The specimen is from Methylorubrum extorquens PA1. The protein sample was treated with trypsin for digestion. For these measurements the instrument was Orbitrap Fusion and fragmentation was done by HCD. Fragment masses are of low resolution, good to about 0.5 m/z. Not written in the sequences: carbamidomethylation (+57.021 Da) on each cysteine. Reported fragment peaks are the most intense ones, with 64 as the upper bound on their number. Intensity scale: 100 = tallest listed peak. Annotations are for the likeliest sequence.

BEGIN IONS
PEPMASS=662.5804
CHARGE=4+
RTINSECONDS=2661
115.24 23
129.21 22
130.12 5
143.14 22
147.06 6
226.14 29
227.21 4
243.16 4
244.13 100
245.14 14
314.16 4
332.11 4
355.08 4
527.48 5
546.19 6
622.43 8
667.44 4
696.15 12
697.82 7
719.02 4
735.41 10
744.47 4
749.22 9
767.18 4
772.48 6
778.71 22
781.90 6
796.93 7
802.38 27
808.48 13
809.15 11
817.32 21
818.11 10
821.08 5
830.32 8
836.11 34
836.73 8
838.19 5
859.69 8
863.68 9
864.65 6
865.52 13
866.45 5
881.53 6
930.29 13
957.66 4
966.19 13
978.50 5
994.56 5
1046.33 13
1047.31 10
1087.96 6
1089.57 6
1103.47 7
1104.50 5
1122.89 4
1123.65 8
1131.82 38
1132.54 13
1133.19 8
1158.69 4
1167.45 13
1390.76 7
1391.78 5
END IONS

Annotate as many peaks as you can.
y1 = 147.06 | y2 = 244.13 | y8 = 865.52 | y9 = 978.50 | y16^2 = 881.53 | y17^2 = 930.29 | y18^2 = 994.56 | y19^2 = 1087.96 | y20^2 = 1167.45 | y23^3 = 859.69 | b2 = 143.14 | b4 = 314.16 | b22^3 = 802.38 | y1-18 = 129.21 | y2-18 = 226.14 | y10-17 = 1089.57 | y15-18^2 = 808.48 | y20-18^2 = 1158.69 | b13-18^2 = 697.82 | a2 = 115.24 | y8+i = 866.45

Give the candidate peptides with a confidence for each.
#1 AAGNCWEPKPGFPEKIAGSKYDPK: 0.99

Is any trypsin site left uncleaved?
Cleavage was missed after K15 and K20, for a total of 2.

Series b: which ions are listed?
b2, b4 and b22.

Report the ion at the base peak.
The m/z 244.13 peak is y2, meaning the last 2 residues (PK), charge 1+.